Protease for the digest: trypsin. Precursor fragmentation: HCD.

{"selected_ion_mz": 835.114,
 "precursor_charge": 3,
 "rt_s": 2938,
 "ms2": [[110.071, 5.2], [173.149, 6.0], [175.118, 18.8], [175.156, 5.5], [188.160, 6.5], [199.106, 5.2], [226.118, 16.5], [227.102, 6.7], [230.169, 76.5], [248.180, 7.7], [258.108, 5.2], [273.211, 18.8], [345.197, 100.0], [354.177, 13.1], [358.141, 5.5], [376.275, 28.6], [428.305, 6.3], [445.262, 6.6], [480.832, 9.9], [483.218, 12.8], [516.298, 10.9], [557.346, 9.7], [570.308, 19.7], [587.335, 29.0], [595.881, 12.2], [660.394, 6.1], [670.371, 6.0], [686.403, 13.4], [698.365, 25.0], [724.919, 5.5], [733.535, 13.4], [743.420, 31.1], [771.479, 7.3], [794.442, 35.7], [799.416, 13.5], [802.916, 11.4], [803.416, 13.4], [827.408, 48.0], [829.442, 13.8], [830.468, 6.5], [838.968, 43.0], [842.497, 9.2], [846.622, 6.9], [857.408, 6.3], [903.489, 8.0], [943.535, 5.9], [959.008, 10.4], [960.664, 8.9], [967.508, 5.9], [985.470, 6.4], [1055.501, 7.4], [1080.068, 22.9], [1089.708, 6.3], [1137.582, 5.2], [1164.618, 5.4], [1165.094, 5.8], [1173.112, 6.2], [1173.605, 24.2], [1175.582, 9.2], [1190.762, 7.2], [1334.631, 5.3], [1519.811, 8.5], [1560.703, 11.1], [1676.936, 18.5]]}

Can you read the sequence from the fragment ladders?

The precursor's neutral mass is 2502.320 Da, given m/z 835.114 and charge 3+.

y series (read from the C-terminus; start 19.018, water plus a proton):
y1 376.275: +357.257 = K(+229.16)
y2 733.535: +357.260 = K(+229.16)
y3 846.622: +113.087 = L/I
y4 960.664: +114.042 = N
y5 1089.708: +129.044 = E
y6 1190.762: +101.054 = T
y? 1676.936: +486.174 = a gap (residues unknown)
From the last y ion up to MH+: 826.39 = a gap (residues unknown)

Reading the b ions from the N-terminus, with a proton (1.007) as the start:
b1 345.197: +344.190 = D with the terminal +229.16
b3 570.308: +225.111 = a gap consistent with P + Q
b4 698.365: +128.057 = Q
b5 827.408: +129.043 = E
b7 1055.501: +228.093 = a gap consistent with D + L/I, or E + V, or M + P, or N + N

Given the precursor mass, the b ion at 1055.501 and the y ion at 1190.762 break bonds that are 258.07 apart: a gap consistent with E + E

These singly charged ions give only part of the sequence: [+229.1629]-D(225.111 Da)QE(228.093 Da)(258.07 Da)TENLK[+229.1629]K[+229.1629]. L stands for leucine or isoleucine, which have the same mass.

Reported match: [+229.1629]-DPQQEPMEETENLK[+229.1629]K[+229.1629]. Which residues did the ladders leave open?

- PQ: calculated 225.111, observed 225.111
- PM: calculated 228.093, observed 228.093
- EE: calculated 258.085, observed 258.07
The peptide's calculated mass is 2502.324 Da.

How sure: high, 99%
Peak labels:
b(1)	345.197
tag ion	230.169
b(5)	827.408
y(10)^2+	838.968
y(1)	376.275
b(4)	698.365
y(14)^2+	1080.068
b(3)	570.308
y(10)	1676.936
int PQ	226.118
prec-NH3^3+	829.442
a(5)	799.416
y(2)	733.535
int PQQ	354.177
int PQQE	483.218
y(6)^2+	595.881
y(12)-NH3^2+	959.008
y(4)^2+	480.832
y(4)	960.664
y(11)^2+	903.489
b(7)	1055.501
y(6)	1190.762
y(3)	846.622
int EP	227.102
y(10)-NH3^2+	830.468
y(5)	1089.708
y(7)^2+	660.394
a(4)	670.371
y(12)^2+	967.508
int EPM	358.141
y(8)^2+	724.919
int QE	258.108
int EP-CO	199.106